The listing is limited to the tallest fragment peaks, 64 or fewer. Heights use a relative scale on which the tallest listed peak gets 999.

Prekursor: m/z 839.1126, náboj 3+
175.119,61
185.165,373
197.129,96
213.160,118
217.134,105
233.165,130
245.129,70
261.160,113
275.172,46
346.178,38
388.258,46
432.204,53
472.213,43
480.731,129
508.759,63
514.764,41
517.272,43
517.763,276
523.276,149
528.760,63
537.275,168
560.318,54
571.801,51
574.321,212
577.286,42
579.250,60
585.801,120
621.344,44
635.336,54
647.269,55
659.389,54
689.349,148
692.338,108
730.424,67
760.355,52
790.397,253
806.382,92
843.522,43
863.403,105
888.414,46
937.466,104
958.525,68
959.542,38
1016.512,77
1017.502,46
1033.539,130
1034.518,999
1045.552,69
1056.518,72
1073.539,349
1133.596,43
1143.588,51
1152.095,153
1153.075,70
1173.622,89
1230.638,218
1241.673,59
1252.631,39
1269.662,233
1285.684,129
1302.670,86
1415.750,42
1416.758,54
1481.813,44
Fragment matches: y2 +QK (275.17) | y3 +I (388.26) | y5 +GE (574.32) | y6 +N(+0.98) (689.35) | y7 +T (790.40) | y8 +F (937.47) | y9 +P (1034.52) | y9^2 (517.76) | y10 +V (1133.60) | y11 +P (1230.64) | y21^2 (1152.10) | b2 +VI (213.16) | b12 (1285.68) | b14 +PV (1481.81) | y9-H2O (1016.51) | y9-H2O^2 (508.76) | a2 (185.17) | int(PV) (197.13) | int(PF-CO) (217.13) | int(PF) (245.13) | int(PFT) (346.18) | int(PSQEH) (579.25) | int(PFTN(+0.98)GE) (647.27) | int(PSQEHL) (692.34)
Best hit: VIPSQEHLNGPLPVPFTN(+0.98)GEIQK
Estimated confidence: fairly confident
Mods: deamidation on N18
Theoretical neutral mass: 2514.3118 Da
Mass error: +1.6 ppm
Bonds covered: 10 of 22
From protein: Na(+)/H(+) exchange regulatory cofactor NHE-RF1 (NHERF1, O14745)
Protein positions: 244-266
Neutral mass: 2514.316 Da
Stretches of unproven order: V1-I2, P3-L12, G19-E20, Q22-K23

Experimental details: The sample was prepared from Homo sapiens. Urea denaturation and sonication, DTT reduction, iodoacetamide alkylation, LysC/trypsin overnight digestion, C18 StageTip cleanup; label-free LC-MS/MS on Orbitrap instruments. Recorded for this sample: treatment: vehicle (DMSO); time: 7 h; method: label-free. Proteins were cut into peptides with trypsin. MS2 fragmentation method: HCD.